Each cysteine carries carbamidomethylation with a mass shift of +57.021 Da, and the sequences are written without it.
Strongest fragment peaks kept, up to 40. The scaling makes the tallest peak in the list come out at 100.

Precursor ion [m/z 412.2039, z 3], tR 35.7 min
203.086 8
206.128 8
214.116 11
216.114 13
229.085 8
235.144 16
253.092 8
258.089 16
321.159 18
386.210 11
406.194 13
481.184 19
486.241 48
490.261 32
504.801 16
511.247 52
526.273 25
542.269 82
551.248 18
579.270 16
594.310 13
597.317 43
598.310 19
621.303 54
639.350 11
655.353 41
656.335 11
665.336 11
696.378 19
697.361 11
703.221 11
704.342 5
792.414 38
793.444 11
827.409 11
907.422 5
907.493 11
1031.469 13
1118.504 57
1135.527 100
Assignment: VNNDHIGFYR - near certain, 98%
Explained intensity: 45%
Cleavages seen: 5 of 9
Precursor neutral mass: 1233.590 Da
Stretches of unproven order: N3-D4, G7-R10
Fragment ions:
1135.53: y9
542.27: y4
1118.50: y9-NH3
511.25: y8(2+)
655.35: y5
792.41: y6
321.16: y2-NH3
406.19: p-H2O(3+)
214.12: b2
253.09: internal DH

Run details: Biological source: Oncorhynchus mykiss. Conditions of this sample: material: posterior intestinal mucosa; treatment: Yersinia ruckeri biotype 2 (A7959-11) bath exposure; time: 3 days post exposure; extract: FASP tryptic digest. Peptides were produced with trypsin as the protease. Mass spectrometer: TripleTOF 5600.